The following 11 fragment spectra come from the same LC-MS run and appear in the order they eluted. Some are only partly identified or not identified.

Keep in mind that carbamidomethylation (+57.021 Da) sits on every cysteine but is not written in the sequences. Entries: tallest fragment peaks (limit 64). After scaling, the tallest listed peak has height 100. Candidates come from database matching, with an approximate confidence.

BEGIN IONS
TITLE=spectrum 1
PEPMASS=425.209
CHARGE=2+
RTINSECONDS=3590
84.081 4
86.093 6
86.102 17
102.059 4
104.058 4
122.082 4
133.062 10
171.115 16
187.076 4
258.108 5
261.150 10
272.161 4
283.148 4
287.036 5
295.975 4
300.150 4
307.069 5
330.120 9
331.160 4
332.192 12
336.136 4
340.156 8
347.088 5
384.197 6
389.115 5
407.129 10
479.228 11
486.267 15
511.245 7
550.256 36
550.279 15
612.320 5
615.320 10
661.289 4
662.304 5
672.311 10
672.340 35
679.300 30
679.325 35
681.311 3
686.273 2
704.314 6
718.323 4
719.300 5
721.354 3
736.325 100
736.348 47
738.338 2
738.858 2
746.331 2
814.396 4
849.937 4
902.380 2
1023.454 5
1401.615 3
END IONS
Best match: LGEAM[+15.9949]ANK - very strong, 99%
Chemical formula: C34H60N10O13S
Cleavages seen: 5 of 7
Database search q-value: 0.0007
Stretches of unproven order: A6-K8
Peak assignments: y3 at 332.192 | y4 at 479.228 | y5 at 550.256 | y6 at 679.300 | y6^2+ at 340.156 | y7 at 736.325 | b2 at 171.115 | b3 at 300.150 | y5-64 at 486.267 | y6-18 at 661.289 | y7-18 at 718.323 | y7-17 at 719.300 | b7-17 at 686.273 | a3 at 272.161 | internal GEA at 258.108 | K-17 immonium at 84.081

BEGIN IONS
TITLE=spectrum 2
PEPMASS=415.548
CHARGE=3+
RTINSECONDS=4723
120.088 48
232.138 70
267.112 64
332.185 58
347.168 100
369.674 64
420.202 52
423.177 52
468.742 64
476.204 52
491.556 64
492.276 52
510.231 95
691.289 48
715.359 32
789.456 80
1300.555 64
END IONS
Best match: unassigned

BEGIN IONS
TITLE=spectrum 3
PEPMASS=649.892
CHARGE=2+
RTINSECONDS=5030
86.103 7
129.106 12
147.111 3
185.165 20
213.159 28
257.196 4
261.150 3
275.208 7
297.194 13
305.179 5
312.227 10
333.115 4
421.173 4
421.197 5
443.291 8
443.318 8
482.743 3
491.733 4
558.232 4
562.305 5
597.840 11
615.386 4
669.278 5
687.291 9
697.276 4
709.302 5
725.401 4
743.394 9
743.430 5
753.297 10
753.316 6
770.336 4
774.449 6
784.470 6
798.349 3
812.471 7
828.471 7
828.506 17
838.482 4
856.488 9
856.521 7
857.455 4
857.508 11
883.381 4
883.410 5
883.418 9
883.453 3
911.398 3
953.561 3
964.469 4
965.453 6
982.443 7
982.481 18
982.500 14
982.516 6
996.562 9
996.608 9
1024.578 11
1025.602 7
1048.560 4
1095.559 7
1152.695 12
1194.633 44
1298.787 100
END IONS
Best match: VIDRGTTIPAKK - strong, 90%
Chemical formula: C57H103N17O17
Cleavages seen: 5 of 11
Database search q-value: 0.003
Stretches of unproven order: V1-I2, D3-T7, P9-A10
Peak assignments: y1 at 147.111 | y2 at 275.208 | y4 at 443.291 | b2 at 213.159 | b7 at 743.394 | b8 at 856.488 | b10 at 1024.578 | b11 at 1152.695 | y2-18 at 257.196 | b7-18 at 725.401 | b8-18 at 838.482 | a2 at 185.165

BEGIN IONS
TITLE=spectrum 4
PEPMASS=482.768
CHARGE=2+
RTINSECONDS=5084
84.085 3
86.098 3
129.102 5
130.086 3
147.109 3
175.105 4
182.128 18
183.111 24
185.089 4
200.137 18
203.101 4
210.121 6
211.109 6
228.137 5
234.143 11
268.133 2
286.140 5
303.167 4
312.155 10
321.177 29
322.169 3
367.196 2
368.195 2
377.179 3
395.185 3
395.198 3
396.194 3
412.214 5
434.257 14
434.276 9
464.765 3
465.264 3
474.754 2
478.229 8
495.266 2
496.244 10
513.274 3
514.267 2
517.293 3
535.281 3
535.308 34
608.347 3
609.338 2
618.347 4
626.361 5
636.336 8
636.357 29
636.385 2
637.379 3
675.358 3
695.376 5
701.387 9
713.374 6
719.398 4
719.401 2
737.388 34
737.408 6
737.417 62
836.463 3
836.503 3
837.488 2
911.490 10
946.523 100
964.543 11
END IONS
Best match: QVTTTISSK - very strong, 99%
Chemical formula: C40H73N11O16
Cleavages seen: 7 of 8
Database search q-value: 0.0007
Stretches of unproven order: S8-K9
Peak assignments: y2 at 234.143 | y3 at 321.177 | y4 at 434.257 | y5 at 535.308 | y6 at 636.357 | y7 at 737.408 | y8 at 836.463 | b2 at 228.137 | y1-18 at 129.102 | y1-17 at 130.086 | y3-18 at 303.167 | y5-18 at 517.293 | y6-18 at 618.347 | y7-18 at 719.398 | b2-18 at 210.121 | b2-17 at 211.109 | b3-17 at 312.155 | b4-18 at 412.214 | b5-18 at 513.274 | b6-18 at 626.361 | b7-18 at 713.374 | a2 at 200.137 | L/I immonium at 86.098

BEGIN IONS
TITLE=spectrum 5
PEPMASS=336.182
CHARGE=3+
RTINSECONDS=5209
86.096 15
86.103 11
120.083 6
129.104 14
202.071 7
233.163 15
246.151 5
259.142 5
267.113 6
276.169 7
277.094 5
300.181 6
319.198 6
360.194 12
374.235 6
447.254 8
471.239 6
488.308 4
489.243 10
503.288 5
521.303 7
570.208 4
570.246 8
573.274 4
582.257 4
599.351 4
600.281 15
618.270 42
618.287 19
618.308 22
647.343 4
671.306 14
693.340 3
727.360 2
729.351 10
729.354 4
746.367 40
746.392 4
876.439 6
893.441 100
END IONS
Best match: LFKEENAR - strong, 90%
Chemical formula: C44H71N13O14
Cleavages seen: 6 of 7
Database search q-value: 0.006
Stretches of unproven order: A7-R8
Peak assignments: y2 at 246.151 | y3 at 360.194 | y4 at 489.243 | y5 at 618.287 | y6 at 746.367 | y7 at 893.441 | b5 at 647.343 | y4-18 at 471.239 | y5-18 at 600.281 | y6-17 at 729.354 | a2 at 233.163 | internal FK at 276.169 | L/I immonium at 86.096 | F immonium at 120.083

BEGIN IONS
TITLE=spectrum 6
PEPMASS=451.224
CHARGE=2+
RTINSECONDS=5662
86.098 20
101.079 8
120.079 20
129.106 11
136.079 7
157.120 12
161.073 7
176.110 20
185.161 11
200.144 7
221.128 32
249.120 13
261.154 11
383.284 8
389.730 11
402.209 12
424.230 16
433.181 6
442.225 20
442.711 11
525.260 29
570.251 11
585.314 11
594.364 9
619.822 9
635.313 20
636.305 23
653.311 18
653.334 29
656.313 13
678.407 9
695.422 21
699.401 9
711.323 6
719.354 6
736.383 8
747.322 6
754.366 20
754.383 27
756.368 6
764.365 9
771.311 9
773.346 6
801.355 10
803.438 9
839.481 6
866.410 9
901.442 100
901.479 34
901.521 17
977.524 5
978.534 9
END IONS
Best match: FTQTYGGK - strong, 95%
Chemical formula: C41H60N10O13
Cleavages seen: 4 of 7
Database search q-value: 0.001
Stretches of unproven order: T4-Y5, G6-K8
Peak assignments: y3 at 261.154 | y5 at 525.260 | y6 at 653.334 | y7 at 754.366 | b2 at 249.120 | y6-18 at 635.313 | y6-17 at 636.305 | a2 at 221.128 | parent-18^2+ at 442.225 | parent-17^2+ at 442.711 | F immonium at 120.079

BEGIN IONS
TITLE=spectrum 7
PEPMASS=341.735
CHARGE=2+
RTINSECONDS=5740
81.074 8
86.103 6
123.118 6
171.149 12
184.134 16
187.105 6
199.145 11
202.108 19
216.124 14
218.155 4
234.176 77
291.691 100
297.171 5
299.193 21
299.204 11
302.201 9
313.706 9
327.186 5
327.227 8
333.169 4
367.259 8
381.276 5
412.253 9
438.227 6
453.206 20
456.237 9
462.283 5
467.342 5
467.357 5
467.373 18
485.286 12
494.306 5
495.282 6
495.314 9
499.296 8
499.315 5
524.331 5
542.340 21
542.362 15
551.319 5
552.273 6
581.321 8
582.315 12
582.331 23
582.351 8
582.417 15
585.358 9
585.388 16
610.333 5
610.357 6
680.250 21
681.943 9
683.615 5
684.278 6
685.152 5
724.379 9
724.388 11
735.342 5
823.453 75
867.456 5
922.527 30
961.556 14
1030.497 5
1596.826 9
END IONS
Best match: no peptide assigned

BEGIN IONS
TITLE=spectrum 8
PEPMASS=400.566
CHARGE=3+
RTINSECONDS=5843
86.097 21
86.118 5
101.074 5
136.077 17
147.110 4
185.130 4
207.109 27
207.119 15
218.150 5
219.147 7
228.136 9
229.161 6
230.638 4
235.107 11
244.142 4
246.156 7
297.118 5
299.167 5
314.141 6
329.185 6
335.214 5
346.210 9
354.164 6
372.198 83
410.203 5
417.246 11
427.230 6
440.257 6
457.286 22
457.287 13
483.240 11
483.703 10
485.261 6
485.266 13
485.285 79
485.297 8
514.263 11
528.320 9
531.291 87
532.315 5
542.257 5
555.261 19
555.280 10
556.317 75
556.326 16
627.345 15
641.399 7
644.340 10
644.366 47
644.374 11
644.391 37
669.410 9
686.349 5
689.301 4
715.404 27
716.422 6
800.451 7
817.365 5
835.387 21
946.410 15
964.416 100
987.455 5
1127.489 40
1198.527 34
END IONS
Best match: RSQIALNAQAK - very strong, 99%
Chemical formula: C50H90N18O16
Cleavages seen: 9 of 10
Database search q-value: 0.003
Stretches of unproven order: R1-S2
Peak assignments: y1 at 147.110 | y2 at 218.150 | y3 at 346.210 | y4 at 417.246 | y5 at 531.291 | y6 at 644.374 | y7 at 715.404 | b2 at 244.142 | b3 at 372.198 | b4 at 485.285 | b5 at 556.317 | b6 at 669.410 | y3-17 at 329.185 | y5-17 at 514.263 | y6-17 at 627.345 | a4 at 457.287 | internal IA at 185.130 | internal LN at 228.136 | internal LNAQ at 427.230 | L/I immonium at 86.097

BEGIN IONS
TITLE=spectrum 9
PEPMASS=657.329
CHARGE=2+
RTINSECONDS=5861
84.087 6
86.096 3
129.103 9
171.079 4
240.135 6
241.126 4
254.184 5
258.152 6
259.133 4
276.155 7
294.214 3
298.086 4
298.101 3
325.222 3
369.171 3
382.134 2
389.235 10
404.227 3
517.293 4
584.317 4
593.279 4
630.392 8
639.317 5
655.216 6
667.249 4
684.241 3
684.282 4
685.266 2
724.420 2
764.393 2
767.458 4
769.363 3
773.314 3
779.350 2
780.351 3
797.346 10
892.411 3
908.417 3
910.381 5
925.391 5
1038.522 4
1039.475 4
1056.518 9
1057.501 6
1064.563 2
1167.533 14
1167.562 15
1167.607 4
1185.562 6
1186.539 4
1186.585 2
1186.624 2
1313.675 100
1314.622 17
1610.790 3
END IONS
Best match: KEECHLQLEK - very strong, 99%
Chemical formula: C55H92N16O19S
Cleavages seen: 7 of 9
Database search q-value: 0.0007
Stretches of unproven order: E3-H5
Peak assignments: y2 at 276.155 | y3 at 389.235 | y4 at 517.293 | y5 at 630.392 | y8 at 1056.518 | y9 at 1185.562 | y9^2+ at 593.279 | b5 at 684.282 | b6 at 797.346 | b8 at 1038.522 | b9 at 1167.533 | y1-18 at 129.103 | y2-17 at 259.133 | y8-17 at 1039.475 | b2-18 at 240.135 | b3-18 at 369.171 | b5-17 at 667.249 | b6-18 at 779.350 | a6 at 769.363 | L/I immonium at 86.096

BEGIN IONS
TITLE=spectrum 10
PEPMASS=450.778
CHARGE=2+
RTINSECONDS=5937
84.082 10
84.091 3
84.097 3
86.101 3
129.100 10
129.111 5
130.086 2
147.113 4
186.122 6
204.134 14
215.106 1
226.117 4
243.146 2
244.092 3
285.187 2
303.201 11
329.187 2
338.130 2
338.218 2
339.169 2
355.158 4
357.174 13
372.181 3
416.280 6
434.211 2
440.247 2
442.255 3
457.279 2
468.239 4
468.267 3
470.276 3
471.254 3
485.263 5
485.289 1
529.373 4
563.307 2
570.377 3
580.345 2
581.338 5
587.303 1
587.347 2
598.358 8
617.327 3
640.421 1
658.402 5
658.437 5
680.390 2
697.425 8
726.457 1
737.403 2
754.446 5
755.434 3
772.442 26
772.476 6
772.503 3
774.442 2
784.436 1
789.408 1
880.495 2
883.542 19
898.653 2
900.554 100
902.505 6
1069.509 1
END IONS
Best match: KNELIVGK - very strong, 99%
Chemical formula: C40H73N11O12
Cleavages seen: 7 of 7
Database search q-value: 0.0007
Stretches of unproven order: none
Peak assignments: y1 at 147.113 | y2 at 204.134 | y3 at 303.201 | y4 at 416.280 | y5 at 529.373 | y6 at 658.402 | y7 at 772.442 | b2 at 243.146 | b3 at 372.181 | b4 at 485.263 | b5 at 598.358 | b6 at 697.425 | b7 at 754.446 | y1-17 at 130.086 | y2-18 at 186.122 | y7-17 at 755.434 | b2-17 at 226.117 | b3-17 at 355.158 | b4-17 at 468.239 | b5-18 at 580.345 | b5-17 at 581.338 | b6-17 at 680.390 | a4 at 457.279 | parent at 900.554 | internal NEL-18 at 339.169 | internal NEL at 357.174 | K-17 immonium at 84.082

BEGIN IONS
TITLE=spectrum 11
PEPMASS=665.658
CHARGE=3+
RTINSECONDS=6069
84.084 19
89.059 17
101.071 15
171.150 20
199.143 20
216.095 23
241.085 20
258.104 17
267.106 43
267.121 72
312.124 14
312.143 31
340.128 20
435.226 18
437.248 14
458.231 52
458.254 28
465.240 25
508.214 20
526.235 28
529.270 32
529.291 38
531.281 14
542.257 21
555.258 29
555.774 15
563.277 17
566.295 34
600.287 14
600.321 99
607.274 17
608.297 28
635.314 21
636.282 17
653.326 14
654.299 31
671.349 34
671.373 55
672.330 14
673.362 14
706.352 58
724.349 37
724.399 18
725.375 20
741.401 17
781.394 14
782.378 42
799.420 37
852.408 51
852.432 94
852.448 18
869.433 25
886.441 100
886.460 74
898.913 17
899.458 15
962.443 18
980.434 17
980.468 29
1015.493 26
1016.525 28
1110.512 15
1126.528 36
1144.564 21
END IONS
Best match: no confident match

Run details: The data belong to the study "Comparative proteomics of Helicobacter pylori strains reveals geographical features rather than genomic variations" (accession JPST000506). Sample conditions: organism: Helicobacter pylori. Proteolysis: trypsin.